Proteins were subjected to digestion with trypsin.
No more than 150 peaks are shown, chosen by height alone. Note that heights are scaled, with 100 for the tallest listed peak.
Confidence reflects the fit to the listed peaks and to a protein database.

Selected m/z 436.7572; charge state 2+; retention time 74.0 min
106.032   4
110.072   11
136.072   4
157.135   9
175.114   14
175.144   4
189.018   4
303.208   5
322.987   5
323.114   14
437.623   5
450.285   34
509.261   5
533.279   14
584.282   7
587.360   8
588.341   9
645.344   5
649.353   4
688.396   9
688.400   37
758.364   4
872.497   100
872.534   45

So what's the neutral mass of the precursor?
First m/z − 1.00728, then × 2: 871.500 Da.

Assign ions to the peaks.
y1 (175.114), y2 (303.208), y3 (450.285), y4 (587.360), y5 (688.396), a2 (157.135), immonium H (110.072)

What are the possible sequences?
ALTHFKR
Certainty: confident, 99%